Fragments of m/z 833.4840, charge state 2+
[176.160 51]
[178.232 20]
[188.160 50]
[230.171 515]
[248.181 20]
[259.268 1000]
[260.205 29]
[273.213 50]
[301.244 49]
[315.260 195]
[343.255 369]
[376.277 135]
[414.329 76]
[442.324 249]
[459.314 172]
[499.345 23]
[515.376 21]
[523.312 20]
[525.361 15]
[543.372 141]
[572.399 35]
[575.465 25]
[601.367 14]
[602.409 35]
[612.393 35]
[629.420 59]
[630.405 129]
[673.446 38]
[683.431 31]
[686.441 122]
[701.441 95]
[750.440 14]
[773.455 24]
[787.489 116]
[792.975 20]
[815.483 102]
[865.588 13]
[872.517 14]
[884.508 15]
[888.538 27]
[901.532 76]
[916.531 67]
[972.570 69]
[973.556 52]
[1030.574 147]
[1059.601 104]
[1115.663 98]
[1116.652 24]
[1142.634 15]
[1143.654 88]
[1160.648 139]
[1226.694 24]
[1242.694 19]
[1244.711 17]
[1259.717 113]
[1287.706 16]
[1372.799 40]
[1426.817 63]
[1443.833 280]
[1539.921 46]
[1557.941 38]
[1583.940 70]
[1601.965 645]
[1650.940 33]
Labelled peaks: 230.171 [intact tag], 315.260 [a1], 343.255 [b1], 376.277 [y1], 414.329 [a2], 442.324 [b2], 459.314 [y2-CH4SO], 515.376 [a3], 523.312 [y2], 525.361 [b3-H2O], 543.372 [b3], 572.399 [y3-CH4SO], 602.409 [a4], 612.393 [b4-H2O], 629.420 [y4-CH4SO], 630.405 [b4], 673.446 [a5], 683.431 [b5-H2O], 686.441 [y5-CH4SO], 701.441 [b5], 750.440 [y5], 787.489 [a6], 815.483 [b6], 888.538 [a7], 901.532 [y7-CH4SO], 916.531 [b7], 972.570 [y8-CH4SO], 973.556 [b8], 1030.574 [b9], 1059.601 [y9-CH4SO], 1115.663 [a10], 1143.654 [b10], 1160.648 [y10-CH4SO], 1226.694 [b11-CH4SO], 1259.717 [y11-CH4SO]
Sequence: (+229.16)-LVTSANTGGIM(+15.99)K(+229.16) (almost certain)
Modifications: a TMT 6/10/11-plex tag on the N-terminus, oxidation on M11 and a TMT 6/10/11-plex tag on K12
Theoretical neutral mass: 1664.9537 Da
Precursor error: -0.1 ppm
Intensity explained: 58%
Bond coverage: 11 of 11
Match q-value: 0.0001
Source protein: Dihydroxy-acid dehydratase (ilvD, P51785)
Precursor neutral mass: 1664.953 Da
Residues the ladder does not order: none

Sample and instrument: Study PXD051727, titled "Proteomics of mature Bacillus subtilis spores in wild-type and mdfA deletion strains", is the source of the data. Species: Bacillus subtilis PY79. The sample: strain: PY79; material: mature spores; extract: high pH reversed-phase peptide fraction; fraction: 6. The sample was digested using trypsin. What were the spectra measured on? Orbitrap Fusion.